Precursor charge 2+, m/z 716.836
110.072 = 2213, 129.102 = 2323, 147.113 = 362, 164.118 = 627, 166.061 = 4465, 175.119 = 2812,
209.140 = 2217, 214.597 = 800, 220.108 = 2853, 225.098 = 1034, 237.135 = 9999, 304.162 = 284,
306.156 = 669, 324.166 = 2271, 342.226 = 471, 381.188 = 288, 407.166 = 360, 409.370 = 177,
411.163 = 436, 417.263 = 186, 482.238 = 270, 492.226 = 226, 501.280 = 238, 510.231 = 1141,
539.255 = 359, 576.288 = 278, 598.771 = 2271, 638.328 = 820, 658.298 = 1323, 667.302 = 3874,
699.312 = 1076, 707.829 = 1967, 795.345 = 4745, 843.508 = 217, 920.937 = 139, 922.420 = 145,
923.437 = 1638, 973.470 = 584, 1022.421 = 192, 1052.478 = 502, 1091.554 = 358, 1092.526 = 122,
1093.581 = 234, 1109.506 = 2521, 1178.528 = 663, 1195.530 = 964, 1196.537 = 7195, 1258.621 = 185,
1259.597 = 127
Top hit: VHSGEKPYQCER
Match confidence: very strong, 99%
Other candidates: none close
Elemental formula: C60H93N19O20S | Backbone bonds with an ion: 8 of 11 | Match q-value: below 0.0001 | Precursor neutral mass: 1431.657 Da | Residues whose order the peaks leave open: P7-C10
Peak labels:
mz,ion
110.072,immonium H
175.119,y1
209.140,a2
225.098,internal HS
237.135,b2
304.162,y2
306.156,b3-H2O
324.166,b3
381.188,b4
411.163,internal HSGE
482.238,a5
492.226,b5-H2O
510.231,b5
598.771,y10++
638.328,b6
658.298,y11-H2O++
667.302,y11++
707.829,parent-H2O++
795.345,y6
923.437,y7
1052.478,y8
1109.506,y9
1178.528,y10-H2O
1196.537,y10

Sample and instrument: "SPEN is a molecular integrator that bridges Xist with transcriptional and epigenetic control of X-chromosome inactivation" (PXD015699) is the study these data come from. Species: Mus musculus. The sample: material: nuclear extract; extract: GFP-trap immunoprecipitate. Proteins were proteolysed with trypsin. Spectra from Q Exactive HF-X, fragmentation method HCD.